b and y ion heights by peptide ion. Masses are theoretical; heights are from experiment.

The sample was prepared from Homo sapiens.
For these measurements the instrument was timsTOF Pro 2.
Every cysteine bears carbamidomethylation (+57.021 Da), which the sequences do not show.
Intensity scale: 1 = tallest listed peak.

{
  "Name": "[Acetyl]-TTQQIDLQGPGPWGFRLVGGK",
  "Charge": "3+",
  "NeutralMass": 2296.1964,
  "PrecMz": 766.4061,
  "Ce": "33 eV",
  "data": {"261.156": [0.08, "y3"], "373.172": [0.36, "b3"], "417.253": [0.30, "y8^2"], "473.308": [0.08, "y5"], "501.230": [0.50, "b4"], "510.293": [0.14, "y9^2"], "558.819": [0.03, "y10^2"], "587.330": [0.23, "y11^2"], "614.314": [0.47, "b5"], "629.409": [0.11, "y6"], "635.856": [0.28, "y12^2"], "664.367": [1.00, "y13^2"], "728.396": [0.30, "y14^2"], "729.341": [0.33, "b6"], "776.478": [0.12, "y7"], "784.938": [0.30, "y15^2"], "833.499": [0.14, "y8"], "842.425": [0.20, "b7"], "842.452": [0.56, "y16^2"], "898.994": [0.41, "y17^2"], "963.023": [0.62, "y18^2"], "969.497": [0.21, "b17^2"], "1019.031": [0.21, "b18^2"], "1019.578": [0.13, "y9"], "1027.052": [0.32, "y19^2"], "1027.505": [0.17, "b9"], "1047.542": [0.06, "b19^2"], "1077.576": [0.16, "y20^2"], "1116.631": [0.02, "y10"], "1173.653": [0.11, "y11"], "1270.705": [0.10, "y12"], "1327.727": [0.13, "y13"], "1455.786": [0.13, "y14"]}
}

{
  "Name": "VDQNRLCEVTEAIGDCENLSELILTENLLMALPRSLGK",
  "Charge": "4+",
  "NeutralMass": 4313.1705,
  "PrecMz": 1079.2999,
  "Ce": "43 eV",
  "data": {"385.748": [0.32, "y7^2"], "508.235": [0.58, "b8^2"], "543.329": [0.46, "y10^2"], "557.769": [0.31, "b9^2"], "608.293": [0.44, "b10^2"], "657.404": [0.23, "y6"], "672.814": [0.39, "b11^2"], "708.333": [1.00, "b12^2"], "726.389": [0.19, "b6"], "764.875": [0.40, "b13^2"], "771.937": [0.37, "y14^2"], "793.386": [0.27, "b14^2"], "828.479": [0.35, "y15^2"], "850.899": [0.15, "b15^2"], "885.021": [0.40, "y16^2"], "886.420": [0.12, "b7"], "930.914": [0.28, "b16^2"], "941.563": [0.30, "y17^2"], "995.436": [0.36, "b17^2"], "1015.463": [0.30, "b8"], "1049.601": [0.39, "y19^2"], "1106.143": [0.23, "y20^2"], "1108.999": [0.42, "b19^2"], "1114.531": [0.22, "b9"], "1163.164": [0.37, "y21^2"], "1215.579": [0.17, "b10"], "1217.036": [0.29, "b21^2"], "1227.685": [0.21, "y22^2"], "1273.578": [0.12, "b22^2"], "1307.701": [0.21, "y23^2"], "1330.120": [0.17, "b23^2"], "1365.214": [0.16, "y24^2"], "1393.725": [0.36, "y25^2"], "1415.658": [0.07, "b12"], "1450.267": [0.28, "y26^2"], "1485.786": [0.17, "y27^2"], "1528.742": [0.09, "b13"], "1550.307": [0.32, "y28^2"], "1585.764": [0.14, "b14"], "1650.365": [0.26, "y30^2"]}
}

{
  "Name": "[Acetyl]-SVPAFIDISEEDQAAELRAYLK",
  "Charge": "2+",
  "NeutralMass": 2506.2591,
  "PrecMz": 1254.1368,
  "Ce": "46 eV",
  "data": {"544.277": [1.00, "b5"], "657.361": [0.65, "b6"], "763.482": [0.63, "y6"], "1034.599": [0.98, "y9"], "1622.802": [0.08, "y14"]}
}

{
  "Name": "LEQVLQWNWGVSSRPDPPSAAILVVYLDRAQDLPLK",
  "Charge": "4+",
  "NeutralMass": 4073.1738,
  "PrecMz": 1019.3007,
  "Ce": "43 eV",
  "data": {"243.134": [0.75, "b2"], "357.250": [0.50, "y3"], "371.193": [0.76, "b3"], "470.261": [1.00, "b4"], "470.334": [0.46, "y4"], "528.296": [0.20, "y9^2"], "583.345": [0.32, "b5"], "711.404": [0.48, "b6"], "713.419": [0.67, "y6"], "897.483": [0.61, "b7"], "948.474": [0.66, "b16^2"], "1090.128": [0.97, "y20^2"], "1124.561": [0.48, "b20^2"], "1197.605": [0.51, "b9"], "1273.164": [0.71, "b23^2"]}
}

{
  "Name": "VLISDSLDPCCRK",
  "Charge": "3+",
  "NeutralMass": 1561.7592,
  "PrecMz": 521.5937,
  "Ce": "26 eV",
  "data": {"213.160": [0.11, "b2"], "303.214": [0.04, "y2"], "326.244": [0.04, "b3"], "360.668": [0.22, "y5^2"], "413.276": [0.05, "b4"], "418.181": [0.07, "y6^2"], "463.245": [0.06, "y3"], "474.723": [0.06, "y7^2"], "518.239": [0.18, "y8^2"], "528.303": [0.03, "b5"], "575.753": [0.13, "y9^2"], "615.335": [0.02, "b6"], "619.269": [0.66, "y10^2"], "623.275": [0.10, "y4"], "675.811": [1.00, "y11^2"], "720.328": [0.44, "y5"], "732.353": [0.30, "y12^2"], "835.355": [0.16, "y6"], "843.446": [0.03, "b8"], "948.439": [0.04, "y7"], "1035.471": [0.05, "y8"], "1150.498": [0.02, "y9"], "1237.530": [0.04, "y10"], "1350.614": [0.02, "y11"]}
}